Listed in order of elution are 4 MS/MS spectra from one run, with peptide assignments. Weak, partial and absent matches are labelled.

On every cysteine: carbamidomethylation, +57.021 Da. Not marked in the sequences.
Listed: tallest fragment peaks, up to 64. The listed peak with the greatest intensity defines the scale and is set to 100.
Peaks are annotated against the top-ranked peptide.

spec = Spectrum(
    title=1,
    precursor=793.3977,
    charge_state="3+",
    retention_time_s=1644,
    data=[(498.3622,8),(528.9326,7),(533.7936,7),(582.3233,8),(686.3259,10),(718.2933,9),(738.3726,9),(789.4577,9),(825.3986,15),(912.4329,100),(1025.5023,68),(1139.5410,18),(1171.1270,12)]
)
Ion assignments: 738.3726 y7, 825.3986 y8, 912.4329 y9, 1025.5023 y10, 1139.5410 y11
Assignment: TLNPEIKDEQANISSTTSSSQK
Match confidence: 0.60

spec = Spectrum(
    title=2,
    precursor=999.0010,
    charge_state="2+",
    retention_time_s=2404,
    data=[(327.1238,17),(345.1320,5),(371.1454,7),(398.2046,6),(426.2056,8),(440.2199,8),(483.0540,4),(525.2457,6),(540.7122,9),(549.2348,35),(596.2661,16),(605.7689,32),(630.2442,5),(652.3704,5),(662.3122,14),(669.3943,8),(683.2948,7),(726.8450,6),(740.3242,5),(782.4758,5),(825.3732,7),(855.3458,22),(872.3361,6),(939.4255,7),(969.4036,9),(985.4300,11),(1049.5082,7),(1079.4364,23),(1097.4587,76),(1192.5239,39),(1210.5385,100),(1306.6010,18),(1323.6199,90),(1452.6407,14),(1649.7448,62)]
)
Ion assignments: 596.2661 b6, 683.2948 b7, 740.3242 b8, 855.3458 b9, 969.4036 b10, 1097.4587 b11, 1210.5385 b12, 1323.6199 b13, 1452.6407 b14, 1079.4364 b11-H2O, 1192.5239 b12-H2O, 1306.6010 b13-NH3, 1649.7448 b17-H2O
Assignment: PQPSDASGDNQIIEGGTVVI
Match confidence: 0.90
Elemental formula: C84H137N23O33; Precursor mass error: +6.3 ppm; Cleavages seen: 9 of 19

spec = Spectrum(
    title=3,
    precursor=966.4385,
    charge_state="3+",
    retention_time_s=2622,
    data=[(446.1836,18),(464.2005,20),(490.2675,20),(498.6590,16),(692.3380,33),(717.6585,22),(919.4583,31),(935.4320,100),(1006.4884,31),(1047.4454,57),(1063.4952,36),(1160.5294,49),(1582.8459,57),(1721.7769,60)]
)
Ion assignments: 490.2675 y4, 692.3380 y5, 935.4320 y7, 1063.4952 y8, 464.2005 b3, 1047.4454 b8, 1160.5294 b9, 446.1836 b3-H2O
Assignment: HYYPDEELITSDEELQGWW[+15.9949]SEVR
Match confidence: 0.40

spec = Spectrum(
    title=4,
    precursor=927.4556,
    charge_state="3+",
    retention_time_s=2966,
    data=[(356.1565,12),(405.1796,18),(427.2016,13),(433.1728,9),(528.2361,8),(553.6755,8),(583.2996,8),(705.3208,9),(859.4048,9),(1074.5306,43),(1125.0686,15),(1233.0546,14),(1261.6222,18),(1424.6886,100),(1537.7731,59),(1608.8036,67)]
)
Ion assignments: 859.4048 y6, 1261.6222 y10, 1424.6886 y11, 1537.7731 y12, 1608.8036 y13, 1074.5306 y18 2+, 1125.0686 y19 2+, 433.1728 b4, 705.3208 y5-NH3, 405.1796 a4
Assignment: DGPYVTPEEALAIYTTTVHW[+31.9898]LESR
Match confidence: 0.35

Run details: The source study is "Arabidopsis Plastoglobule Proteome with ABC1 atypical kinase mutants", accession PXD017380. Source species: Arabidopsis thaliana. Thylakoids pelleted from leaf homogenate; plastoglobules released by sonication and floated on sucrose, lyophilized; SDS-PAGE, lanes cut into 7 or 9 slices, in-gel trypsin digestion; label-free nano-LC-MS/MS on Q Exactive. Protease for the digest: trypsin. Measurements were performed with Q Exactive as the instrument.